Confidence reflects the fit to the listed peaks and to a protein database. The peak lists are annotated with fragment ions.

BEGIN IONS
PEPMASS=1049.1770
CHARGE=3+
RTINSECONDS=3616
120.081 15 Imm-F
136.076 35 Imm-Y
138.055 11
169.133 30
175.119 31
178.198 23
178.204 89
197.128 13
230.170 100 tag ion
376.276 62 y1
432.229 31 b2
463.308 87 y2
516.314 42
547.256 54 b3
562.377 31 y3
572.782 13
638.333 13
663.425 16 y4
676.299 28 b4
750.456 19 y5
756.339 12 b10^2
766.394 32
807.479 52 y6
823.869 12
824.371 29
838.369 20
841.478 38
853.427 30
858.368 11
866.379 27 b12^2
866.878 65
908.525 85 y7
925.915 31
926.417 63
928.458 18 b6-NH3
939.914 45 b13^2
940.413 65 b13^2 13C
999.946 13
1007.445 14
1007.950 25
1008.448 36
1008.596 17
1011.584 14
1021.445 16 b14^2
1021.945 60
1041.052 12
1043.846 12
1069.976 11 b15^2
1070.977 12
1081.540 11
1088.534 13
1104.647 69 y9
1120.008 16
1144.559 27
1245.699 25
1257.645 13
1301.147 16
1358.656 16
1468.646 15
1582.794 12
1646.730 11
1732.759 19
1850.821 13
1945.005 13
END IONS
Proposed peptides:
* [TMT6plex]-SDDEIRYEC[Carbamidomethyl]NYGFYPVTGSTVSK[TMT6plex] - 0.99
Bonds covered: 15 of 22; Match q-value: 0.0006; Measured neutral mass: 3144.509 Da; Residues the ladder does not order: S1-D2, I5-N10, Y11-G12

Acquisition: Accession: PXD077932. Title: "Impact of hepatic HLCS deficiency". Sample organism: Mus musculus. Experimental condition: run type: fraction series; material: liver; genotype: Hlcs floxed; time: 24 h fasted; tmt mix: eGFP-injected control and iCre-injected Hlcs liver knockout; fraction: 13. Digestion protease: trypsin. Acquisition: HCD on Orbitrap Fusion Lumos.